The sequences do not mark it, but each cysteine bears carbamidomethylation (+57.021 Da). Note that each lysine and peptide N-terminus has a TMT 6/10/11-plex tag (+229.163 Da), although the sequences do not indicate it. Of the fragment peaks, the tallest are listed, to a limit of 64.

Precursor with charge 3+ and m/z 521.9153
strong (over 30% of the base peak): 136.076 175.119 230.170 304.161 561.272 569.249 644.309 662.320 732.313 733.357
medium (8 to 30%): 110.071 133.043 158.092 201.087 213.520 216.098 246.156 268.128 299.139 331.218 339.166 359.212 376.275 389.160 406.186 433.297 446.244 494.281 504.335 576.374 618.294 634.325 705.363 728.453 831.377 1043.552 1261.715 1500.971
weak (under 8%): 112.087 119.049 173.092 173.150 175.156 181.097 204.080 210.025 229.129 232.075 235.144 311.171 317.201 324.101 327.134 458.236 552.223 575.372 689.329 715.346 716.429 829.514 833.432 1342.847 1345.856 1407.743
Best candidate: SEDTAVYYCAR (prob. 0.99)
Mods: only the fixed ones | Error: +0.2 ppm | Intensity explained: 66% | Backbone bonds with an ion: 10 of 10 | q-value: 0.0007 | Neutral mass: 1562.724 Da
Explained peaks:
175.12: y1+
246.16: y2+
406.19: y3+
569.25: y4+
732.31: y5+
831.38: y6+
317.20: b1+
446.24: b2+
561.27: b3+
662.32: b4+
733.36: b5+
158.09: y1-NH3+
229.13: y2-NH3+
389.16: y3-NH3+
552.22: y4-NH3+
644.31: b4-H2O+
715.35: b5-H2O+
634.33: a4+
705.36: a5+
173.09: int(TA)
204.08: int(CA-CO)
232.08: int(CA)
299.14: int(YY-CO)
324.10: int(YC)
327.13: int(YY)
112.09: imm R-NH3
133.04: imm C(cam)
136.08: imm Y
230.17: tag ion

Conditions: Biological source: Homo sapiens. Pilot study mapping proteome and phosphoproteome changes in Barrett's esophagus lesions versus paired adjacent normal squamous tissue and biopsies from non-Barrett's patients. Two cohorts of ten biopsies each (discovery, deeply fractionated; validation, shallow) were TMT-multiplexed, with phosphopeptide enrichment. Sample conditions: material: esophageal biopsy; multiplexed: Barrett's esophagus, paired adjacent normal and non-Barrett's control biopsies. Cleavage enzyme: trypsin. Instrument: Q Exactive HF-X. Fragments with a clear isotope pattern were recalculated as singly charged ions.